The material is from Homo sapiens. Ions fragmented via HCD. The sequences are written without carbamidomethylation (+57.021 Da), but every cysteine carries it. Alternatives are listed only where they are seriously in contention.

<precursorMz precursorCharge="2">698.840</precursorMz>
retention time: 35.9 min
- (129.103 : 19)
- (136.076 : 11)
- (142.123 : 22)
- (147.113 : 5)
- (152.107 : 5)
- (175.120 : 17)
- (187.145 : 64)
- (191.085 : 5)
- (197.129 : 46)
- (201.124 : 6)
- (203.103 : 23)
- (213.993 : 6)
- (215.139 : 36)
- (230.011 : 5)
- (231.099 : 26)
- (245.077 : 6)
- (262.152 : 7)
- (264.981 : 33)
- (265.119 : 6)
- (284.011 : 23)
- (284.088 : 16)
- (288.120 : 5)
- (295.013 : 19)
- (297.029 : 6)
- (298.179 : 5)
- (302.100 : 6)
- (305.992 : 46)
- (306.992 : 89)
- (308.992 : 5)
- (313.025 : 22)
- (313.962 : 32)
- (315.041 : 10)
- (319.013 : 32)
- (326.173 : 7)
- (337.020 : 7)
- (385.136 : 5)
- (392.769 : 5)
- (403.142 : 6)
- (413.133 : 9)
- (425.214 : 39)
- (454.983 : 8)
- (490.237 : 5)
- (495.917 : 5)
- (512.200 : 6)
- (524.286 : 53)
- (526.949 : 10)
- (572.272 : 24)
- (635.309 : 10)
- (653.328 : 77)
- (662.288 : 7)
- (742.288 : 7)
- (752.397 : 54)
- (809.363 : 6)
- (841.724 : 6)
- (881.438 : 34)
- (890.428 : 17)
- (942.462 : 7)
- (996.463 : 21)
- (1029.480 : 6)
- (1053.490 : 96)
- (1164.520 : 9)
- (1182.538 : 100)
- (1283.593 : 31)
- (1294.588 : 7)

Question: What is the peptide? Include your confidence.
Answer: {"ITEGDEVEVYSR": "almost certain, 99%"}

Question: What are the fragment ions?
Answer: 175.120 y1, 262.152 y2, 425.214 y3, 524.286 y4, 653.328 y5, 752.397 y6, 881.438 y7, 996.463 y8, 1053.490 y9, 1182.538 y10, 1283.593 y11, 215.139 b2, 635.309 y5-H2O, 1164.520 y10-H2O, 197.129 b2-H2O, 326.173 b3-H2O, 187.145 a2, 203.103 int(TE-CO), 231.099 int(TE), 245.077 int(DE), 284.088 int(EGD-H2O), 288.120 int(TEG), 302.100 int(EGD), 136.076 imm(Y)

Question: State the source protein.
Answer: RNA-binding protein FXR2 (FXR2, P51116), residues 69 to 80.

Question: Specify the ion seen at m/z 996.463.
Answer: m/z 996.463 is due to y8, that is, the last 8 residues (DEVEVYSR), charge 1+.

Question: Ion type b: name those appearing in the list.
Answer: b2.

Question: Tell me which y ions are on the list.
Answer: y1, y2, y3, y4, y5, y6, y7, y8, y9, y10 and y11.